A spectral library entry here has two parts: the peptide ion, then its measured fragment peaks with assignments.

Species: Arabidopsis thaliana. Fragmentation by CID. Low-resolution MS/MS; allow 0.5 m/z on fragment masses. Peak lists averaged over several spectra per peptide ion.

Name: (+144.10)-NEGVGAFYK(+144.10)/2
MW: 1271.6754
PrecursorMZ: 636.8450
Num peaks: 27
259.21 19 b(1)+
291.31 35 y(1)+
360.33 6 a(2)+
388.31 36 b(2)+
445.31 37 b(3)+
454.37 52 y(2)+
455.39 14 y(2)+ 13C
516.34 37
544.31 100 b(4)+
590.49 9
601.42 96 y(3)+ or b(5)+
605.54 9
611.43 7
618.45 23
644.48 7 a(6)+
663.40 8
672.41 79 y(4)+
791.56 6 a(7)+
820.55 15
886.53 39
981.51 4
1014.59 40 y(8)+
1126.65 8
1128.59 100
1129.60 60
1141.55 8
1143.58 3
Chance of being right: 0.99

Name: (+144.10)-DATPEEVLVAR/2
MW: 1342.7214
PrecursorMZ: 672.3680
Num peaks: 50
388.26 8
404.31 5 a(3)+
414.25 25 b(3)-H2O+
428.41 2
436.29 6
458.39 5 y(4)+
459.30 4
463.42 1
483.55 6
553.29 2
557.36 15 y(5)+
558.45 5 y(5)+ 13C
580.38 3
581.34 3
582.36 2
584.40 3
590.52 8
597.35 4
598.34 3
609.38 6
610.39 4
611.35 4
625.42 13
626.43 21
627.38 18
628.34 20
631.60 8
635.50 4
636.41 6
648.69 7
649.66 17
650.58 25
652.33 5
654.39 56
655.38 14
657.51 12
770.44 3
788.35 2
815.56 4 y(7)+
886.48 5 b(7)+
912.52 100 y(8)+
913.54 36 y(8)+ 13C
934.68 4
999.56 6 b(8)+
1013.52 10 y(9)+
1084.60 16 y(10)+
1085.57 8 y(10)+ 13C
1098.58 3 b(9)+
1199.65 16
1200.62 9
Chance of being right: 0.99

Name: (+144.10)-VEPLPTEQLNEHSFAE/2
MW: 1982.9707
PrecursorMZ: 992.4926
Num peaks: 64
373.27 16 b(2)+
555.34 9 a(4)+
556.37 2
583.34 34 b(4)+
590.25 9 y(5)+
686.33 2
698.03 3
752.56 6
757.70 5
763.54 2 b(6)-H2O+
792.26 3
793.04 2
810.11 33 b(13)++
833.38 8 y(7)+
860.67 5
874.65 60 b(14)-H2O++
883.68 32 b(14)++
892.55 3 b(7)-H2O+
911.55 7
919.14 100 b(15)++
920.13 9
928.56 5 y(8)-H2O+
946.44 8 y(8)+
961.70 2
974.69 17
975.64 6
983.61 20 prec-H2O++
1038.58 11 b(8)+
1039.54 5 b(8)+ 13C
1057.44 8 y(9)-NH3+
1058.45 2 y(9)-NH3+ 13C
1074.51 6 y(9)+
1151.60 16 b(9)+
1152.61 5 b(9)+ 13C
1159.53 4
1183.62 3
1184.49 3
1204.58 2
1254.56 5
1255.61 2
1265.69 9 b(10)+
1266.71 5 b(10)+ 13C
1375.69 2
1383.65 7 y(12)-H2O+
1384.66 8 y(12)-NH3+
1393.73 3
1394.68 22 b(11)+
1395.66 12 b(11)+ 13C
1401.58 53 y(12)+
1402.56 26 y(12)+ 13C
1403.61 5
1464.78 4
1465.76 5
1531.87 2 b(12)+
1532.77 3 b(12)+ 13C
1593.74 7 y(14)-H2O+
1594.80 8 y(14)-NH3+
1611.79 44 y(14)+
1612.77 30 y(14)+ 13C
1613.77 7
1740.83 6 y(15)+
1741.78 4 y(15)+ 13C
1839.92 4
1840.89 3
Chance of being right: 0.99

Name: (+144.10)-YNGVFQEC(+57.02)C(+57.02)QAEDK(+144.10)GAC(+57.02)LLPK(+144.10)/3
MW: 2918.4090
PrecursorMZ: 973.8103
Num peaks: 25
587.94 32 y(8)++
725.41 10 b(5)+
726.46 5 b(5)+ 13C
853.47 11 b(6)+
1034.28 16 y(15)++
1038.22 11 b(15)++
1073.65 20 b(16)++
1142.57 3 b(8)+
1153.68 23 b(17)++
1163.67 5
1174.72 5 y(8)+
1210.29 48 b(18)++
1211.09 17
1249.85 19 y(19)++
1253.57 4
1266.78 100 b(19)++
1267.63 45
1388.03 19
1388.85 33
1551.68 3
1745.62 12 b(13)+
1746.68 11 b(13)+ 13C
1747.78 7
1954.89 5
1956.93 3
Chance of being right: 0.99

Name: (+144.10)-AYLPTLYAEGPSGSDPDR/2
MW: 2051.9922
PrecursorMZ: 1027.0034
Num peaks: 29
379.26 14 b(2)+
387.21 18 y(3)+
803.53 15 b(6)+
831.48 4
869.51 4 y(9)-H2O+
887.39 35 y(9)+
945.60 2
967.59 10
998.44 8 y(10)-H2O+
999.48 8
1037.51 4 b(8)+
1087.43 30 y(11)+
1088.45 14 y(11)+ 13C
1166.67 21 b(9)+
1250.49 41 y(12)+
1251.47 20 y(12)+ 13C
1363.66 8 y(13)+
1544.71 4 y(15)-NH3+
1561.74 100 y(15)+
1562.72 79 y(15)+ 13C
1563.71 25
1666.80 22 b(15)+
1667.83 15 b(15)+ 13C
1668.83 7
1676.80 4
1838.83 4
1878.99 4 b(17)+
1879.93 5 b(17)+ 13C
1908.99 3
Chance of being right: 0.99

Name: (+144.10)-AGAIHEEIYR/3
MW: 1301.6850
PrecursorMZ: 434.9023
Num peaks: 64
175.15 15 y(1)+
202.13 15
224.27 16
283.96 15
291.33 12
297.85 90 b(5)++
299.16 9
334.79 17
338.24 12 y(2)+
344.31 25 b(3)+
348.35 70
349.55 9
362.35 70 b(6)++
384.91 31
388.38 10
391.73 11
400.92 10
404.33 12
412.63 11
413.56 16
415.50 22
416.35 12
417.30 14
419.43 9
421.32 46
423.59 68 y(6)++
424.48 48
425.14 22
426.03 26
426.93 47 b(7)++
428.24 38
429.14 89 prec-H2O+++
447.38 21
448.39 10
451.32 19 y(3)+
454.52 22
457.37 100 b(4)+
458.33 19 b(4)+ 13C
463.81 64
474.37 25
482.64 10
483.42 21 b(8)++
502.88 78
522.53 23
535.21 10
541.52 18
544.53 14 y(9)++
559.44 73
578.61 21
579.71 33
580.40 91 y(4)+
581.37 21 y(4)+ 13C
585.43 24
586.60 13
587.42 10
594.38 15 b(5)+
595.69 13
608.03 11
616.40 10
636.56 50
645.57 74
646.49 9
709.39 89 y(5)+
710.41 32 y(5)+ 13C
Chance of being right: 0.99